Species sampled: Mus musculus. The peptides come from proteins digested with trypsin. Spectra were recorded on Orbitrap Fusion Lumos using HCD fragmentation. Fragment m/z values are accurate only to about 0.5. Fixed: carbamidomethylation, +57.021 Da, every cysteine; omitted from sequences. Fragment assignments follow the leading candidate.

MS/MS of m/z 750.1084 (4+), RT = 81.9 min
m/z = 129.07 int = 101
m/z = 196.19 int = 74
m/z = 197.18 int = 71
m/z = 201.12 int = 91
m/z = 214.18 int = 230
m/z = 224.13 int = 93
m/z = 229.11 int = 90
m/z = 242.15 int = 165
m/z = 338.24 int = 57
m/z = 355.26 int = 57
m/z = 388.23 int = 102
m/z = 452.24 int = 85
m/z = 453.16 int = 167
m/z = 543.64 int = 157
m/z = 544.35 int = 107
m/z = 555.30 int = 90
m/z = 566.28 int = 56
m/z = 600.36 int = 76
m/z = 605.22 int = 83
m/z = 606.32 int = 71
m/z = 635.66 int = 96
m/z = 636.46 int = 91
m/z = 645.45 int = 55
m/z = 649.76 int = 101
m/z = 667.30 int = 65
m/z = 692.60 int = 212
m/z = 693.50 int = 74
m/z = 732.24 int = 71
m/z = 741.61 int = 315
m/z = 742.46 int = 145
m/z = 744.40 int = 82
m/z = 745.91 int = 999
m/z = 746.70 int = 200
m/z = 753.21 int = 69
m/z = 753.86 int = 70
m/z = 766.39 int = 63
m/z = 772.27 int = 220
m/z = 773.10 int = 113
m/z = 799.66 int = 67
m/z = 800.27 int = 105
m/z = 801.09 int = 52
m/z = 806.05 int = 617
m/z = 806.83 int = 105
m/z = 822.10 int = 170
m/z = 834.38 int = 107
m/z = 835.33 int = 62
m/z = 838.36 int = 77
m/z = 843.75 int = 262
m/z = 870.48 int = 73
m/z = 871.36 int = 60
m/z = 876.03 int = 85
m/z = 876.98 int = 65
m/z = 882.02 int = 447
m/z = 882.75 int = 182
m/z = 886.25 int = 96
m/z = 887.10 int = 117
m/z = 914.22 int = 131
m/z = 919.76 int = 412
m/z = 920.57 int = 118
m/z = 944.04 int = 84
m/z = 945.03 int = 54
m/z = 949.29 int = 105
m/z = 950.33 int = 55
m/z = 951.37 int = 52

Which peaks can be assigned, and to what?
a(2) 214.18, b(2)-H2O 224.13, b(2) 242.15, b(3) 355.26, y(3) 388.23, b(4)-H2O 452.24, b(4)-NH3 453.16, b(5)-NH3 566.28, y(10)²⁺ 600.36, b(6)-NH3 667.30, y(12)²⁺ 692.60, b(7) or y(13)²⁺ 741.61, prec-H2O⁴⁺ 745.91, y(19)³⁺ 753.21, y(20)³⁺ 772.27, y(21)³⁺ 806.05, y(14)²⁺ 822.10, y(7) 834.38, y(7) M+1 835.33, y(22)³⁺ 843.75, y(23)³⁺ 882.02, y(24)³⁺ 919.76, y(16)²⁺ 944.04, y(8) 949.29, y(8) M+1 950.33

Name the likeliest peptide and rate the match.
QLIDITGKNQDECVIALHDCNGDVNR - 99%

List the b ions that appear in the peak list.
b2 and b3.

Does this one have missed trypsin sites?
n = 1; after K8.

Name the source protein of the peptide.
Ubiquitin-associated protein 2-like (Ubap2l, Q80X50), residues 56 to 81.